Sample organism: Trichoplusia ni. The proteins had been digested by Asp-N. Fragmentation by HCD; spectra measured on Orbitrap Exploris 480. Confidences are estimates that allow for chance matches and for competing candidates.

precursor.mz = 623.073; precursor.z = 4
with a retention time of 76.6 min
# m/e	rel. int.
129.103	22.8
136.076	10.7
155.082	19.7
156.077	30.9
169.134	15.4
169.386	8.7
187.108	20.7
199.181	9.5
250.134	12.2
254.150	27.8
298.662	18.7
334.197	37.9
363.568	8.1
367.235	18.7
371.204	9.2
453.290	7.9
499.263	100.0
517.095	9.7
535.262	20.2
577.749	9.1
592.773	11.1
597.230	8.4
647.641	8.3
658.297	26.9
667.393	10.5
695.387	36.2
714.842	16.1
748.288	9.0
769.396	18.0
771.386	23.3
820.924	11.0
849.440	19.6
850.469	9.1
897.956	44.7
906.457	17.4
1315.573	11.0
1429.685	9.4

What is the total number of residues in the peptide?
It has 22 residues.

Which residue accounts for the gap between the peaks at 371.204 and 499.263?
For a gap of 128.059, the match is glutamine (Q), with residue mass 128.059.

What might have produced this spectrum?
DVRQPVPGVLLMDYHTRAPSTH
Estimated probability: 99%

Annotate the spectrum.
136.08 = Imm-Y, 155.08 = int PG, 156.08 = y1, 187.11 = a2, 250.13 = b4(2+), 254.15 = int VPG, 298.66 = b5(2+), 367.24 = int PGVL, 371.20 = b3, 499.26 = b4, 535.26 = y9(2+), 592.77 = y10(2+), 658.30 = y11(2+), 667.39 = a6, 695.39 = b6, 714.84 = y12(2+), 769.40 = y7, 771.39 = y13(2+), 820.92 = y14(2+), 849.44 = y15(2+), 897.96 = y16(2+), 906.46 = y8, 1315.57 = y11

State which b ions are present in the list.
b3, b4, b5 and b6.

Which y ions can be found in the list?
y1, y7, y8, y9, y10, y11, y12, y13, y14, y15 and y16.